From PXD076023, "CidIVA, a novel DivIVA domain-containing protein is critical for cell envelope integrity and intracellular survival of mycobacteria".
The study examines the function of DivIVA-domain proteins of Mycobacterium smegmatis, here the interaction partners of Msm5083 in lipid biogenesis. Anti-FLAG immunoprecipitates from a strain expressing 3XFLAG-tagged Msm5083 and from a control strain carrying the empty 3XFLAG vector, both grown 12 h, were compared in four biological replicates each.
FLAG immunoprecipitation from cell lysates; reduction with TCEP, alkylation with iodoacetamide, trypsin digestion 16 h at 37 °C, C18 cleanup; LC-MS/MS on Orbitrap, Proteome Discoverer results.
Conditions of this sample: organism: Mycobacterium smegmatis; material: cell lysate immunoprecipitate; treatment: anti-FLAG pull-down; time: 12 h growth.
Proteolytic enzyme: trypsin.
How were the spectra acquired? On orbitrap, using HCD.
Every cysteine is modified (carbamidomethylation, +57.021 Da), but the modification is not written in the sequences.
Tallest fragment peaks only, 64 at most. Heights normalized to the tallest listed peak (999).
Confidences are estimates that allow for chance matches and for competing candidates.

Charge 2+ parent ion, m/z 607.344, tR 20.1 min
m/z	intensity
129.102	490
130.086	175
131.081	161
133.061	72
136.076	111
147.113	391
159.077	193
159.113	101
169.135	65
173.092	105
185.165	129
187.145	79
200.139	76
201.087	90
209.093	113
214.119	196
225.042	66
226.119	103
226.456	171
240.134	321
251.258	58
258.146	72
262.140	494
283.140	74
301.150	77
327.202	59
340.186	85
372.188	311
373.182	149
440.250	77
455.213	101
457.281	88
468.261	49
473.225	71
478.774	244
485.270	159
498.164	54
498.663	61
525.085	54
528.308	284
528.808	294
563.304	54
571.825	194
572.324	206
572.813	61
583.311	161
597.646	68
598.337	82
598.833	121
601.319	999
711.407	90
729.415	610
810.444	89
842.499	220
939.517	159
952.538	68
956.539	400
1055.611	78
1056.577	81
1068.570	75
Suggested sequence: ASVNIKPLEDK - 0.99
Mods: none
Chemical formula: C53H92N14O18
Monoisotopic mass: 1212.6714 Da
Intensity explained: 77%
Cleavages seen: 8 of 10
Fragment ions: 129.102 y1-H2O | 130.086 y1-NH3 | 131.081 a2 | 147.113 y1 | 159.077 b2 | 214.119 int VN | 240.134 b3-H2O | 258.146 b3 | 262.140 y2 | 283.140 int SVN-H2O | 301.150 int SVN | 327.202 int VNI | 340.186 int PLE | 372.188 b4 | 455.213 int PLED | 468.261 b9-NH3++ | 478.774 y8++ | 485.270 b5 | 528.308 y9++ | 528.808 y9++ M+1 | 571.825 y10++ | 572.324 y10++ M+1 | 583.311 y5-H2O | 598.337 p-H2O++ | 598.833 p-NH3++ | 601.319 y5 | 711.407 y6-H2O | 729.415 y6 | 842.499 y7 | 939.517 y8-NH3 | 952.538 b9 | 956.539 y8 | 1055.611 y9